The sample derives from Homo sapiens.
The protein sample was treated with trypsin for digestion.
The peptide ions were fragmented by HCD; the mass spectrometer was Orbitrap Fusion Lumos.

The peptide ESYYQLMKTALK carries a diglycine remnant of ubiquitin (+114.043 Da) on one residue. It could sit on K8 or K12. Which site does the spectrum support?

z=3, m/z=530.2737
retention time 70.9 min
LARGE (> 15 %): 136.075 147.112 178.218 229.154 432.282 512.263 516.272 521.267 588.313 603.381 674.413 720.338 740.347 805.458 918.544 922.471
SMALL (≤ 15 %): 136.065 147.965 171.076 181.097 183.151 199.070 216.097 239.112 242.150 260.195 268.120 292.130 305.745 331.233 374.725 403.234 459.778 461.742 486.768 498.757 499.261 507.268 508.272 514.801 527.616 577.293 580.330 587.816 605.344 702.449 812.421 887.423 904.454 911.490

Answer: K8 (ESYYQLMK[GG]TALK). For y1 at 147.112, y2 at 260.195 and y4 at 432.282, K8 gives a match and placement on K12 gives none.

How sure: high, 99%
Peaks accounted for: 136.075 [imm Y] | 147.112 [y1] | 199.070 [b2-H2O] | 260.195 [y2] | 331.233 [y3] | 403.234 [y6 2+] | 432.282 [y4] | 459.778 [y7 2+] | 514.801 [y8-H2O 2+] | 588.313 [int LMK[GG]T] | 605.344 [y9 2+] | 674.413 [y5] | 805.458 [y6] | 918.544 [y7]
Likely co-fragmented peptide: SRFWYFVSQLKK [z=3] - 603.381 [y5] | 702.449 [y6] | 740.347 [b5] | 887.423 [b6]